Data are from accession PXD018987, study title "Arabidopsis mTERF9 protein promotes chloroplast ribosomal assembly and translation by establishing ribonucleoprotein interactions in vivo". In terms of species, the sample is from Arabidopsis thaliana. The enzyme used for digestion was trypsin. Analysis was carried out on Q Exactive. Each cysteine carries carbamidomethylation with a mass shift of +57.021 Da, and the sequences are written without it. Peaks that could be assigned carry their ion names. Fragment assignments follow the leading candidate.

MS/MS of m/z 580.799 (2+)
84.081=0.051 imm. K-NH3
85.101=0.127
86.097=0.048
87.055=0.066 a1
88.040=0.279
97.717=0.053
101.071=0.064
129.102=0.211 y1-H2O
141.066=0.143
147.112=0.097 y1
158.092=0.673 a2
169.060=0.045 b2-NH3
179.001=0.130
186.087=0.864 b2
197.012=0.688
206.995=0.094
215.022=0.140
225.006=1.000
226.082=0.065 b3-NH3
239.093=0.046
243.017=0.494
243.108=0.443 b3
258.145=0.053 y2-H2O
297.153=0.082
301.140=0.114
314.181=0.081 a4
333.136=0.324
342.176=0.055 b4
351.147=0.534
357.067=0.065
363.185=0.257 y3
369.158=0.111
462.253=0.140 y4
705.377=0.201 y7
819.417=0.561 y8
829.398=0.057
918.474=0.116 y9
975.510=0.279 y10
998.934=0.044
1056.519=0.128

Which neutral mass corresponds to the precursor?
It comes to 1159.583 Da, via (m/z − 1.00728) × 2.

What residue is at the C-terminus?
K = lysine.

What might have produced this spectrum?
NAGVNGSVVSEK (0.99)

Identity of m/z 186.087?
m/z 186.087 is labelled b2, which refers to the first 2 residues (NA), charge 1+.

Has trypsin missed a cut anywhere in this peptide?
No, none.